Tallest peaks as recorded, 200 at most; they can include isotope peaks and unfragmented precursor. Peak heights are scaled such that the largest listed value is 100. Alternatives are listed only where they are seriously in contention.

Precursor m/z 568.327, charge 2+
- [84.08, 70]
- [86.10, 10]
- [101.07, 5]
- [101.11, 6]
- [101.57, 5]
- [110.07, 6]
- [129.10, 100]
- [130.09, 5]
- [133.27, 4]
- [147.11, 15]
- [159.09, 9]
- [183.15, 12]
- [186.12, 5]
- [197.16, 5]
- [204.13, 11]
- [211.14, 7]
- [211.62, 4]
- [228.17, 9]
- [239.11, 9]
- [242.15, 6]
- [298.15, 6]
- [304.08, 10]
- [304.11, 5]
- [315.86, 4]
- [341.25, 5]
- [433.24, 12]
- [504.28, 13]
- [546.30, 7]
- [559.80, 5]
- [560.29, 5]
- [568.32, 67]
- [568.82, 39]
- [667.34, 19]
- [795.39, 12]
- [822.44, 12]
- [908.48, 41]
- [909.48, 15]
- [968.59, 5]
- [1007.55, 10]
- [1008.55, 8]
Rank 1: KVLQYATGAGK
Probability correct: 0.99
Modifications: none
Formula: C51H86N14O15
Calculated monoisotopic mass: 1134.6397 Da
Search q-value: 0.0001
Measured neutral mass: 1134.639 Da
Residues whose order the peaks leave open: T7-A9
Peak identities: 84.08 = imm(K-NH3) | 86.10 = imm(L/I) | 101.07 = imm(Q) | 101.11 = a1+ | 129.10 = y1-H2O+ | 130.09 = y1-NH3+ | 147.11 = y1+ | 186.12 = y2-H2O+ | 204.13 = y2+ | 211.14 = b2-NH3+ | 228.17 = b2+ | 341.25 = b3+ | 433.24 = y5+ | 504.28 = y6+ | 667.34 = y7+ | 795.39 = y8+ | 908.48 = y9+ | 909.48 = y9+ isotope | 1007.55 = y10+ | 1008.55 = y10+ isotope

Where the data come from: Species sampled: Maribacter sp. MAR_2009_72. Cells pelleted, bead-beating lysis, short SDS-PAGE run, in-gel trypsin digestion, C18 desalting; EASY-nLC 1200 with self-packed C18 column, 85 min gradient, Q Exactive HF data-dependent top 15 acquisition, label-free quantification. Digested with trypsin. Which instrument and fragmentation? Q Exactive HF and HCD.